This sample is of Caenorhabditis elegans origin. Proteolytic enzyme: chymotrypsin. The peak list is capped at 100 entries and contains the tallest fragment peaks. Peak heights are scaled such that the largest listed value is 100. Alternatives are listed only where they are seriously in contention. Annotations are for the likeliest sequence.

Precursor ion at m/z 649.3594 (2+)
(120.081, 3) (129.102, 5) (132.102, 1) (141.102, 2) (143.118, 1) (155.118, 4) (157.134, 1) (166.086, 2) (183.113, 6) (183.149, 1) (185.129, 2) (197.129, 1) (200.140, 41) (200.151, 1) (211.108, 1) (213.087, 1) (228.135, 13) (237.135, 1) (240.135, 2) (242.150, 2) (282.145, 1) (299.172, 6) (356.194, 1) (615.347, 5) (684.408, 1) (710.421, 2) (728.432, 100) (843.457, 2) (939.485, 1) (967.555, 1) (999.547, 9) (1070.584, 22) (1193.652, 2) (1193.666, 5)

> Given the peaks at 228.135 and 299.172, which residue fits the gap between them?
A residue mass of 71.037, that of alanine (A), matches the observed gap of 71.037.

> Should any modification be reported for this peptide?
No modifications to list.

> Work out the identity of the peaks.
132.102 -> y1+, 728.432 -> y6+, 843.457 -> y7+, 999.547 -> y9+, 1070.584 -> y10+, 228.135 -> b2+, 299.172 -> b3+, 356.194 -> b4+, 710.421 -> y6-H2O+, 211.108 -> b2-NH3+, 282.145 -> b3-NH3+, 200.140 -> a2+, 157.134 -> int. IA-CO, 185.129 -> int. IA, 213.087 -> int. DP, 242.150 -> int. IAG

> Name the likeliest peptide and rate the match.
NIAGVDPRITEL - 99%